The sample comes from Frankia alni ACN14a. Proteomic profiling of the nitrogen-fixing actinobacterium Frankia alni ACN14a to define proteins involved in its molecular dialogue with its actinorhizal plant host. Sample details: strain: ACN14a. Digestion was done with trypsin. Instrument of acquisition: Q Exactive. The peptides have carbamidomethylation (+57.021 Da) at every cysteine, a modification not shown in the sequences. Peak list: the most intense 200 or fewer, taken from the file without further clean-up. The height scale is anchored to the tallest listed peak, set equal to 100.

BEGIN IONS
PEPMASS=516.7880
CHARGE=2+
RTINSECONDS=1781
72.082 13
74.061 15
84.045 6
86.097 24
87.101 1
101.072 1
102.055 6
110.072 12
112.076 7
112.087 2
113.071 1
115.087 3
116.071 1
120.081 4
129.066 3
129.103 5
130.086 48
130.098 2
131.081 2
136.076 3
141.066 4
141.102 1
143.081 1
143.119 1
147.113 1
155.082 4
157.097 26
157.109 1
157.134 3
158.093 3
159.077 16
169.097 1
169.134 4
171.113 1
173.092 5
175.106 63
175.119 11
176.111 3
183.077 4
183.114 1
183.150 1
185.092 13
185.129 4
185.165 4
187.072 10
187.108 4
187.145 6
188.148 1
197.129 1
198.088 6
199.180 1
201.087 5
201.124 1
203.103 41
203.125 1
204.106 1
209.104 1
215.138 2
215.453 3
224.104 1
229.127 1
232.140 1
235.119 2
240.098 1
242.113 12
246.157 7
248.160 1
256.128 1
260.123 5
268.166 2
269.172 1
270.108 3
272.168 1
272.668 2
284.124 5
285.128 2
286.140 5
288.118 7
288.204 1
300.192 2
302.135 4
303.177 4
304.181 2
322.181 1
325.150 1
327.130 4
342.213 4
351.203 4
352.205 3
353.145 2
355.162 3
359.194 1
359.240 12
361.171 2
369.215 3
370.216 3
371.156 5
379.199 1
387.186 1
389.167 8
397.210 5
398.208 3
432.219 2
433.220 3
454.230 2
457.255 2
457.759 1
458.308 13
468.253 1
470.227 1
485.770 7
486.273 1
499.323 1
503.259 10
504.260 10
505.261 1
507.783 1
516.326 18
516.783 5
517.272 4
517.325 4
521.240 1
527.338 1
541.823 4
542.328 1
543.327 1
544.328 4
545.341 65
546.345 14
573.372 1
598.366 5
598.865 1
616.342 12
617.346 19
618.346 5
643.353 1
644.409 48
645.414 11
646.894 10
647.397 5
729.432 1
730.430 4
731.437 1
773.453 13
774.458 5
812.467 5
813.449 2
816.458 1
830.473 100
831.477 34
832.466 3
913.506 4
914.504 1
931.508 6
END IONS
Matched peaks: 175.12 y1 +R, 246.16 y2 +A, 359.24 y3 +L, 458.31 y4 +V, 545.34 y5 +S, 644.41 y6 +V, 773.45 y7 +E, 830.47 y8 +G, 203.10 b2 +TT, 260.12 b3 +G, 389.17 b4 +E, 157.11 y1-H2O, 158.09 y1-NH3, 229.13 y2-NH3, 342.21 y3-NH3, 812.47 y8-H2O, 813.45 y8-NH3, 913.51 y9-H2O, 457.26 y9-H2O(2+), 185.09 b2-H2O, 242.11 b3-H2O, 371.16 b4-H2O, 470.23 b5-H2O, 74.06 a1, 175.11 a2, 361.17 a4, 507.78 precursor-H2O(2+), 131.08 int TG-CO, 141.07 int TG-H2O, 157.13 int LA-CO, 159.08 int TG, 169.10 int VS-H2O, 185.13 int LA, 187.07 int GE, 187.11 int VS, 270.11 int TGE-H2O, 286.14 int GEV, 288.12 int TGE, 300.19 int SVL, 387.19 int TGEV, 72.08 V immonium, 84.05 E-H2O immonium, 86.10 L/I immonium, 102.06 E immonium, 112.09 R-NH3 immonium, 87.10 L/I immonium+i, 176.11 a2+i, 204.11 b2+i, 457.76 y9-H2O(2+)+i, 546.35 y5+i, 645.41 y6+i, 774.46 y7+i, 831.48 y8+i, 914.50 y9-H2O+i
Candidate: TTGEVSVLAR (prob. 99%)
PTMs: none; Error: +0.3 ppm; Intensity explained: 62%; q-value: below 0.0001; Protein: Transcription termination/antitermination protein NusA (nusA, Q0RDS2); Protein positions: 51-60; Protein's organism: Frankia alni; Precursor neutral mass: 1031.561 Da; Order not shown by the fragments: none